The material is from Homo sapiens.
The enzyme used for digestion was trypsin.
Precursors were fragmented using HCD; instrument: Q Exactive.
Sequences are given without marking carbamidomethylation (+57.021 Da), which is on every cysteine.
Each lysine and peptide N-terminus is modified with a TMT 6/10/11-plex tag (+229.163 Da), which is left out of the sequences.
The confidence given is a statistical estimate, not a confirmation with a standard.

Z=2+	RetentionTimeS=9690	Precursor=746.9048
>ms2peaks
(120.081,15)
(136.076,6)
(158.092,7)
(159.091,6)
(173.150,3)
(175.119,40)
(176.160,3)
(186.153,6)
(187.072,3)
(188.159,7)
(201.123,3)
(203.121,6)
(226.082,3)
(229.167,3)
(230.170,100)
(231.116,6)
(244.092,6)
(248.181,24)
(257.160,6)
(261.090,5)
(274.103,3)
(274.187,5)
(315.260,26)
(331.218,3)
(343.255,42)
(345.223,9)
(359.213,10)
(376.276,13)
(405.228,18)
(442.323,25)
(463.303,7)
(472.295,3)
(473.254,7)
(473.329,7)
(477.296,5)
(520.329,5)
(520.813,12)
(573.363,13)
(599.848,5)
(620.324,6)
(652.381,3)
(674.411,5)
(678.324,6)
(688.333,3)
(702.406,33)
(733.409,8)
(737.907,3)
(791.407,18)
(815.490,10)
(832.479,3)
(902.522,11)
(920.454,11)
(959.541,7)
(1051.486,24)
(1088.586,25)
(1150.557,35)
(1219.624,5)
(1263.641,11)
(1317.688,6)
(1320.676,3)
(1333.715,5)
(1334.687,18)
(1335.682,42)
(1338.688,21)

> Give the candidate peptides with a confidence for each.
{"LVMELSGEMVR": "high"}

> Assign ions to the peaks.
y1-NH3: 158.092
y1: 175.119
internal GE: 187.072
internal LS: 201.123
internal VM-CO: 203.121
cleaved tag: 230.170
internal VM: 231.116
y2-NH3: 257.160
internal ME: 261.090
internal SGE: 274.103
y2: 274.187
a1: 315.260
b1: 343.255
y3: 405.228
b2: 442.323
b3: 573.363
a4: 674.411
y6: 678.324
b4: 702.406
prec-H2O 2+: 737.907
y7: 791.407
b5: 815.490
b6: 902.522
y8: 920.454
b7: 959.541
y9: 1051.486
b8: 1088.586
y10: 1150.557
b9: 1219.624

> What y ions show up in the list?
y1, y2, y3, y6, y7, y8, y9 and y10.

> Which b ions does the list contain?
b1, b2, b3, b4, b5, b6, b7, b8 and b9.

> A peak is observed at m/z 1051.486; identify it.
The peak at m/z 1051.486 is y9: the last 9 residues (MELSGEMVR), charge 1+.

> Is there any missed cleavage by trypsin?
Zero missed sites.